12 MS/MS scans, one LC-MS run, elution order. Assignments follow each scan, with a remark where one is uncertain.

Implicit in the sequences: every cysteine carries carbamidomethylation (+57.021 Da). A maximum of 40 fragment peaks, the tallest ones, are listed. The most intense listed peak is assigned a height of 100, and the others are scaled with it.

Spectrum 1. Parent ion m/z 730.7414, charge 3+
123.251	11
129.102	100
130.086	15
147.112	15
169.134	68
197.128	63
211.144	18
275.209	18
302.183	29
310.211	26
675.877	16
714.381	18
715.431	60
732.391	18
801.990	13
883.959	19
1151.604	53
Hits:
- IPVISNVDAKPHSDPETIKK selected as M+2 - 0.85
Modified residues: none
Calculated monoisotopic mass: 2187.1899 Da
Neutral mass: 2189.202 Da (M+2 peak)
Fragment annotation: 129.102 y_1-H2O, 715.431 y_6, 1151.604 y_10, 310.211 b_3, 275.209 y_2, 211.144 b_2, 675.877 y_12++, 130.086 y_1-NH3, 147.112 y_1

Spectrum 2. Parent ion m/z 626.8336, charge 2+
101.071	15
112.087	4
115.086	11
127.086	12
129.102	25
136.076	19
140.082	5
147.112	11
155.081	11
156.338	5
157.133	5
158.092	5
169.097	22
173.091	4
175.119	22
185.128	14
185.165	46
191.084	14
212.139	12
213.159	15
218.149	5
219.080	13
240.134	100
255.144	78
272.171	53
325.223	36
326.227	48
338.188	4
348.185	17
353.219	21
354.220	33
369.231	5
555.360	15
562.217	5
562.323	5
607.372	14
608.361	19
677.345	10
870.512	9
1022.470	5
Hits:
- LVQAYDTLSNK selected as M+1 - 0.85
Modified residues: none
Calculated monoisotopic mass: 1250.6507 Da
Protein's organism: Phaeodactylum tricornutum
Neutral mass: 1251.653 Da (M+1 peak)
Fragment annotation: 185.165 a_2, 129.102 y_1-H2O, 136.076 Y immonium, 348.185 y_3, 213.159 b_2, 101.071 Q immonium, 147.112 y_1, 677.345 y_6, 562.323 y_5, 1022.470 y_9-NH3

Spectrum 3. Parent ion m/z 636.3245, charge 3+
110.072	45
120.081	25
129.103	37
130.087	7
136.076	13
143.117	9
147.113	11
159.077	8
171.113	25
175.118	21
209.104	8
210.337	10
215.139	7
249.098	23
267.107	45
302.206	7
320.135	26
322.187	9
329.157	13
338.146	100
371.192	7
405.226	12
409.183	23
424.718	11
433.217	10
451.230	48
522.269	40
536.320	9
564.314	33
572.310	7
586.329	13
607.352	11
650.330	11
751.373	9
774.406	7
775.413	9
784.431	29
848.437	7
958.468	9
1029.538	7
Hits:
- VVYHDSVTGVPTGLAM[+15.9949]SR selected as M+2 - 0.85
Modified residues: oxidation on M16
Calculated monoisotopic mass: 1903.9462 Da
Protein's organism: Phaeodactylum tricornutum
Neutral mass: 1905.952 Da (M+2 peak)
Fragment annotation: 451.230 b_8++, 110.072 H immonium, 784.431 y_8-CH4SO, 409.183 y_3, 175.118 y_1, 136.076 Y immonium, 586.329 y_6-CH4SO, 424.718 y_8++, 650.330 y_6, 751.373 y_7, 958.468 b_9, 848.437 y_8

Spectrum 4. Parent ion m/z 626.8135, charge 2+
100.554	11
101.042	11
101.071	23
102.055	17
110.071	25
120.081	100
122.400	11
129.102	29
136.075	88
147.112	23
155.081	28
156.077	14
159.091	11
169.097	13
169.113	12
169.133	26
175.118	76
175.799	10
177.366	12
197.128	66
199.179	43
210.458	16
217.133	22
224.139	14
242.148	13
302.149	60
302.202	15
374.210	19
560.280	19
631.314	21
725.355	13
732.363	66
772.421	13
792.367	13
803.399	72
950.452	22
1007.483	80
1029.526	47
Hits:
- FPGFATAGEQAR selected as M+1 - 0.99
Modified residues: none
Calculated monoisotopic mass: 1250.6044 Da
Protein's organism: Phaeodactylum tricornutum
Neutral mass: 1251.612 Da (M+1 peak)
Fragment annotation: 120.081 F immonium, 1007.483 y_10, 175.118 y_1, 803.399 y_8, 732.363 y_7, 302.149 b_3, 155.081 int PG, 101.071 Q immonium, 217.133 a_2, 950.452 y_9, 631.314 y_6, 560.280 y_5, 374.210 y_3, 102.055 E immonium

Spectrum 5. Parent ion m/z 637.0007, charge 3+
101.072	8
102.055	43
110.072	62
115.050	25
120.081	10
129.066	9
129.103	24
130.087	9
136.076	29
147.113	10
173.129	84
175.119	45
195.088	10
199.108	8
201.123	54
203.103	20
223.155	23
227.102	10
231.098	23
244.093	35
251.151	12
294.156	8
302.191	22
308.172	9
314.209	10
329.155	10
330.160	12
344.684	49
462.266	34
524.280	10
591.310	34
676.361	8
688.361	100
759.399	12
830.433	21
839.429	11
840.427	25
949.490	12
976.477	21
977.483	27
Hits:
- SLLVGHLNDEAAPESSLR selected as M+1 - 0.90
Modified residues: none
Calculated monoisotopic mass: 1906.9749 Da
Protein's organism: Phaeodactylum tricornutum
Neutral mass: 1907.980 Da (M+1 peak)
Fragment annotation: 688.361 y_6, 173.129 a_2, 110.072 H immonium, 201.123 b_2, 344.684 y_6++, 175.119 y_1, 102.055 E immonium, 591.310 y_5, 462.266 y_4, 223.155 int HL-CO, 830.433 y_8, 759.399 y_7, 251.151 int HL, 227.102 int PE, 314.209 b_3, 195.088 int GH, 308.172 int GHL, 199.108 int PE-CO, 294.156 int VGH

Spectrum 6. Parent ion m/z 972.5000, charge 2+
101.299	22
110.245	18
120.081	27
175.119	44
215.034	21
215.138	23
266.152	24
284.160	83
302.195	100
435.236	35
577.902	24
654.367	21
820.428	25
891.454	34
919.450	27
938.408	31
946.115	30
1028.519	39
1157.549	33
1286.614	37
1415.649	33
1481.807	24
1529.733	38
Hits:
- ITSILEEEHANTGLPYR selected as M+1 - 0.99
Modified residues: none
Calculated monoisotopic mass: 1941.9796 Da
Protein's organism: Phaeodactylum tricornutum
Neutral mass: 1942.985 Da (M+1 peak)
Fragment annotation: 284.160 b_3-H2O, 175.119 y_1, 1028.519 y_9, 1286.614 y_11, 435.236 y_3, 891.454 y_8, 1157.549 y_10, 1415.649 y_12, 820.428 y_7, 215.138 b_2

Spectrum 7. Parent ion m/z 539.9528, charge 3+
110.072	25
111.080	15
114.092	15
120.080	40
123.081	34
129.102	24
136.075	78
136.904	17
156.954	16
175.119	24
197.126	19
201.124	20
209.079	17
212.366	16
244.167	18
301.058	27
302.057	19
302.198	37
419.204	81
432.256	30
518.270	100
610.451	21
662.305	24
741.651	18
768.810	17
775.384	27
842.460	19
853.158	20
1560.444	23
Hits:
- RFDVPVQIDDVASR selected as M+1 - 0.90
Modified residues: none
Calculated monoisotopic mass: 1615.8318 Da
Protein's organism: Phaeodactylum tricornutum
Neutral mass: 1616.837 Da (M+1 peak)
Fragment annotation: 518.270 b_4, 419.204 b_3, 120.080 F immonium, 432.256 y_4, 775.384 y_7, 662.305 y_6, 175.119 y_1, 842.460 b_7, 197.126 int VP

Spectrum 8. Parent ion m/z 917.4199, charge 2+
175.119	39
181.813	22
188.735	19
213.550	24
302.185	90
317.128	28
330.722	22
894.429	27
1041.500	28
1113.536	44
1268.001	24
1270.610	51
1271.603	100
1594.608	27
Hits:
- VGCM[+15.9949]VGTAFGGVETFER selected as M+1 - 0.90
Modified residues: oxidation on M4
Calculated monoisotopic mass: 1831.8233 Da
Protein's organism: Phaeodactylum tricornutum
Neutral mass: 1832.825 Da (M+1 peak)
Fragment annotation: 1271.603 y_12 M+1, 1270.610 y_12, 175.119 y_1, 1041.500 y_9, 317.128 b_3, 894.429 y_8

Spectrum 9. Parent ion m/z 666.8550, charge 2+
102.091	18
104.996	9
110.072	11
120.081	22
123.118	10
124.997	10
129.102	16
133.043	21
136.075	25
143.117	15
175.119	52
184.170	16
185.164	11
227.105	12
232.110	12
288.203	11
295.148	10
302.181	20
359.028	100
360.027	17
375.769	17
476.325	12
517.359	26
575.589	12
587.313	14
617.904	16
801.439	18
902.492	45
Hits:
- GLCVTTIPDSLR selected as M+1 - 0.90
Modified residues: only the fixed ones
Calculated monoisotopic mass: 1330.6915 Da
Protein's organism: Phaeodactylum tricornutum
Neutral mass: 1331.695 Da (M+1 peak)
Fragment annotation: 175.119 y_1, 902.492 y_8, 133.043 C(cam) immonium, 801.439 y_7, 143.117 a_2, 587.313 y_5, 288.203 y_2

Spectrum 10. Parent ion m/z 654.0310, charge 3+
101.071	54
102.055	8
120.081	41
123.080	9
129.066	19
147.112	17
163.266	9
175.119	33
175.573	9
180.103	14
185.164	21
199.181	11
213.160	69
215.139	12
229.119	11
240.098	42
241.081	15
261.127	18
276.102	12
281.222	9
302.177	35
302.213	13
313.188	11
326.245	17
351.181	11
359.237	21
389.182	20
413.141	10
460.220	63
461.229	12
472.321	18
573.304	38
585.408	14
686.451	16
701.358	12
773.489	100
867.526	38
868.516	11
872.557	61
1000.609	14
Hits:
- IM[+15.9949]QALQQEQVSTLLALR selected as M+2 - 0.99
Modified residues: oxidation on M2
Calculated monoisotopic mass: 1957.0666 Da
Protein's organism: Phaeodactylum tricornutum
Neutral mass: 1959.071 Da (M+2 peak)
Fragment annotation: 773.489 y_7, 460.220 b_4, 872.557 y_8, 101.071 Q immonium, 573.304 b_5, 175.119 y_1, 359.237 y_3, 389.182 b_3, 261.127 b_2, 472.321 y_4, 686.451 y_6, 1000.609 y_9, 585.408 y_5, 215.139 int TL, 701.358 b_6, 102.055 E immonium

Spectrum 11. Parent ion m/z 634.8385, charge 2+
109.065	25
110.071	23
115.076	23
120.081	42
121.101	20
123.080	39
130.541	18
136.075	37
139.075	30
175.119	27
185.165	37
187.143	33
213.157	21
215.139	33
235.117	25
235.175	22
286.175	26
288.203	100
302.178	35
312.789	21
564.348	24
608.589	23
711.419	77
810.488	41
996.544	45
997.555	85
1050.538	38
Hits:
- GDVGEVFYIIR selected as M+1 - 0.99
Modified residues: none
Calculated monoisotopic mass: 1266.6608 Da
Protein's organism: Phaeodactylum tricornutum
Neutral mass: 1267.662 Da (M+1 peak)
Fragment annotation: 288.203 y_2, 997.555 y_8 M+1, 711.419 y_5, 996.544 y_8, 120.081 F immonium, 810.488 y_6, 136.075 Y immonium, 175.119 y_1, 564.348 y_4

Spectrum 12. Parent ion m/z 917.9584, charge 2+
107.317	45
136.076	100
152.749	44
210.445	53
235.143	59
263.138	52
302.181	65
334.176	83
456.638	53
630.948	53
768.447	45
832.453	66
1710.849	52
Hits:
- VYAVGSYFDPLAM[+15.9949]SAVK selected as M+1 - 0.60
Neutral mass: 1833.902 Da (M+1 peak)
Fragment annotation: 136.076 Y immonium, 334.176 b_3, 832.453 y_8, 235.143 a_2, 263.138 b_2

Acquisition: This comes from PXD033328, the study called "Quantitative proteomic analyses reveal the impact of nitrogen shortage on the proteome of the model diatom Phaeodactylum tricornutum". Source species: Phaeodactylum tricornutum. Experimental condition: strain: Pt1 CCMP2561; material: cells; time: 7 days. Enzymatic digestion was performed using trypsin. The spectra come from Q Exactive HF, and fragmentation was by HCD.